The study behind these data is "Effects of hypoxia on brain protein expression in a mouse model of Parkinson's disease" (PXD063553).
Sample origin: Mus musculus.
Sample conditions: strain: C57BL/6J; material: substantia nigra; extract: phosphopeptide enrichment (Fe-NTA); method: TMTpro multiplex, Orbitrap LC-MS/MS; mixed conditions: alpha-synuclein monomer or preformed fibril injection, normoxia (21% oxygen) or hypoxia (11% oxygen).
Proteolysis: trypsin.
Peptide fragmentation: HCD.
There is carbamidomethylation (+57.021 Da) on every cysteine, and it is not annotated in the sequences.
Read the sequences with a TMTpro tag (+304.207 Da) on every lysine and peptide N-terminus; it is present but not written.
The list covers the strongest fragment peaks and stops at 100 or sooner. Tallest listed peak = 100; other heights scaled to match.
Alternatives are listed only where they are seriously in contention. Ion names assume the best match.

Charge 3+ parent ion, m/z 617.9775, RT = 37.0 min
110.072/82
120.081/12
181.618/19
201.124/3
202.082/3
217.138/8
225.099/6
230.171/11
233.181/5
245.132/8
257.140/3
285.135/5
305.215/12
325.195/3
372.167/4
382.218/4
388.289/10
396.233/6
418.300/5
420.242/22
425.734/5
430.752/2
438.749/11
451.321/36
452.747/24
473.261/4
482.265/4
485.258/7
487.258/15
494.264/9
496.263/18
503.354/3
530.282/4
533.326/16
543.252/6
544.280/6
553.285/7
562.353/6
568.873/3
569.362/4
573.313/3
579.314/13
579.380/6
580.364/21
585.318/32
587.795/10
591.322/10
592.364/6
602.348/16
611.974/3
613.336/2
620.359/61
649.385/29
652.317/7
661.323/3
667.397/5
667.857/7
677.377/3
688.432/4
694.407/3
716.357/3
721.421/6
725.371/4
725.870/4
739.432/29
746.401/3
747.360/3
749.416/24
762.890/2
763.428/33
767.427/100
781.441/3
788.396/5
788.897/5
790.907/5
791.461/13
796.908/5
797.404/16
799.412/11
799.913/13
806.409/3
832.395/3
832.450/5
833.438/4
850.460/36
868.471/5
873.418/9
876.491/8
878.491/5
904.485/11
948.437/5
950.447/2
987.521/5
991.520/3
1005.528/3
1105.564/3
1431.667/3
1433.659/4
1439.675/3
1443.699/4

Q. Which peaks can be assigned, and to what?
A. {"y1 +K": 451.32, "y2 +E": 580.36, "y3 +S[+79.9663]": 747.36, "y5 +SN": 948.44, "y6++ +H": 543.25, "b1 +D": 420.24, "b2 +L": 533.33, "b3 +S": 620.36, "b4 +F": 767.43, "b5 +H": 904.49, "b5++": 452.75, "b6 +S": 991.52, "b6++": 496.26, "b7 +N": 1105.56, "b7++": 553.29, "y2-H2O": 562.35, "y3-H3PO4": 649.39, "y3-H3PO4++": 325.20, "y4-H3PO4": 763.43, "y4-H3PO4++": 382.22, "y5-H3PO4": 850.46, "y5-H3PO4++": 425.73, "y6-H3PO4": 987.52, "y6-H3PO4++": 494.26, "y9-H3PO4++": 667.86, "b3-H2O": 602.35, "b4-H2O": 749.42, "b6-H2O++": 487.26, "b7-H2O++": 544.28, "b8-H3PO4++": 587.80, "b9-H3PO4++": 652.32, "a3": 592.36, "a4": 739.43, "a5": 876.49, "precursor-H3PO4+++": 585.32, "precursor-H2O+++": 611.97, "int(LS)": 201.12, "int(SN)": 202.08, "int(HS)": 225.10, "int(FH-CO)": 257.14, "int(FH)": 285.14, "int(SFH)": 372.17, "imm(H)": 110.07, "imm(F)": 120.08, "whole tag": 305.22}

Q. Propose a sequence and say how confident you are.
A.
#1 DLSFHSNS[+79.9663]EK, probability 0.99

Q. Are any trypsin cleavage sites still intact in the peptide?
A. No.